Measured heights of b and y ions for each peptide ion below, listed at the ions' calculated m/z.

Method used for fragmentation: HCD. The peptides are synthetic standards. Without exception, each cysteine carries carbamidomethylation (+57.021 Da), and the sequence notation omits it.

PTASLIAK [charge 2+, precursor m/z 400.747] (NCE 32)
```text
703.435 | 999 = y7;
602.387 | 643 = y6;
218.150 | 600 = y2;
147.113 | 395 = y1;
331.234 | 294 = y3;
199.108 | 260 = b2;
470.261 | 226 = b5;
531.350 | 212 = y5;
357.177 | 185 = b4;
270.145 | 95 = b3;
444.318 | 89 = y4;
583.345 | 50 = b6;
654.382 | 9 = b7
```

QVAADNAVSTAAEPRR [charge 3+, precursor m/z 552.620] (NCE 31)
```text
714.863 | 999 = y14++;
643.826 | 520 = y12++;
679.345 | 427 = y13++;
586.313 | 404 = y11++;
493.773 | 195 = y9++;
444.238 | 171 = y8++;
529.291 | 146 = y10++;
428.273 | 96 = y3;
228.134 | 88 = b2;
175.119 | 76 = y1;
764.397 | 67 = y15++;
214.640 | 49 = y3++;
887.469 | 27 = y8;
400.722 | 24 = y7++;
299.171 | 24 = b3;
699.390 | 20 = y6;
741.371 | 14 = b15++;
628.353 | 14 = y5;
350.198 | 10 = y6++
```

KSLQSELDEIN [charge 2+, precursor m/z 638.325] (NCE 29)
```text
1030.505 | 999 = b9;
133.061 | 844 = y1;
1143.589 | 421 = b10;
901.463 | 246 = b8;
246.145 | 218 = y2;
786.436 | 149 = b7;
673.352 | 104 = b6;
515.756 | 90 = b9++;
457.277 | 66 = b4;
451.235 | 55 = b8++;
544.309 | 36 = b5;
329.218 | 21 = b3;
603.298 | 14 = y5;
216.134 | 11 = b2;
819.373 | 11 = y7;
490.214 | 10 = y4;
393.721 | 9 = b7++;
572.298 | 9 = b10++;
375.187 | 8 = y3
```

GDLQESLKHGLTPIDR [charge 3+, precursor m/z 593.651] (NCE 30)
```text
683.378 | 999 = y12++;
500.283 | 840 = y4;
175.119 | 838 = y1;
747.407 | 657 = y13++;
771.436 | 597 = y7;
618.857 | 590 = y11++;
454.751 | 443 = y8++;
286.140 | 419 = b3;
601.330 | 385 = y5;
908.495 | 346 = y8;
861.463 | 256 = y15++;
803.949 | 224 = y14++;
533.270 | 178 = b10++;
714.414 | 178 = y6;
250.645 | 177 = y4++;
589.812 | 166 = b11++;
575.341 | 165 = y10++;
173.056 | 156 = b2;
518.799 | 124 = y9++;
414.198 | 118 = b4
```

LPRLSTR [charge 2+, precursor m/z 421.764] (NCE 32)
```text
365.222 | 999 = y6++;
175.119 | 883 = y1;
476.283 | 769 = y4;
316.696 | 334 = y5++;
668.409 | 297 = b6;
363.199 | 226 = y3;
367.245 | 172 = b3;
567.361 | 101 = b5;
729.437 | 70 = y6;
211.144 | 65 = b2;
632.384 | 58 = y5;
276.167 | 46 = y2;
480.329 | 38 = b4
```